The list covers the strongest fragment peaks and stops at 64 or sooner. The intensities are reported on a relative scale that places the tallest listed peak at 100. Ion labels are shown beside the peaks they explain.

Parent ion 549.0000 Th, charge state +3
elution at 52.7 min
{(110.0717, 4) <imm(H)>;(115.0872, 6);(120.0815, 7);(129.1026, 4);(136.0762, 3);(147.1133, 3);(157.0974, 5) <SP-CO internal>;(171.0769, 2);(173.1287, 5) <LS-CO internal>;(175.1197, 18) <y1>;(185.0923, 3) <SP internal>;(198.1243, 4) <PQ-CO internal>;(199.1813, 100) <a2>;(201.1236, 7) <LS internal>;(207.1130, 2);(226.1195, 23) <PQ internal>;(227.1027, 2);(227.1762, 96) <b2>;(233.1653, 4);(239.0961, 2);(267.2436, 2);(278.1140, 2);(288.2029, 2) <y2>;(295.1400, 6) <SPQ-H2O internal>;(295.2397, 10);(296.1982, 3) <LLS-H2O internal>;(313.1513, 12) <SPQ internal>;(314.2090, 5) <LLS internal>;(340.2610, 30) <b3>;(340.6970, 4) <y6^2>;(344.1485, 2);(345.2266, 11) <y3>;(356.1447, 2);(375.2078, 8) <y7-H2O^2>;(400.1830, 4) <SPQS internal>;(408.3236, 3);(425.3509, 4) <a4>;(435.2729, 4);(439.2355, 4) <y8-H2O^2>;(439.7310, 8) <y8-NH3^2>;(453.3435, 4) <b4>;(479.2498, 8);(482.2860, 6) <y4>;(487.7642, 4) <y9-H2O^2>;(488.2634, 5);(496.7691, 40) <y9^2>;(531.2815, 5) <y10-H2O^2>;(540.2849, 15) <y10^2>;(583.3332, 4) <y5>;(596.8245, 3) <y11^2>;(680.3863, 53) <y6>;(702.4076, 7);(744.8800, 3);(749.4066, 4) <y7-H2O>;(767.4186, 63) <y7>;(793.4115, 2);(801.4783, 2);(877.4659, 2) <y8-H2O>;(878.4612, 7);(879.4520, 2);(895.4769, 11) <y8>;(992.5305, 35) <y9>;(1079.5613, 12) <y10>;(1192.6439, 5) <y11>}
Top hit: LLLLLSPQSPTHGLR
How sure: firm
Chemical formula: C75H129N21O20
Matched intensity: 87%
Bond coverage: 13 of 14
From protein: Protein fuzzy homolog (FUZ, Q9BT04)
Species: Homo sapiens
Measured neutral mass: 1643.978 Da
Order taken from the database: none

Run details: Sample from Homo sapiens. The digesting enzyme was trypsin. Fragmentation | HCD.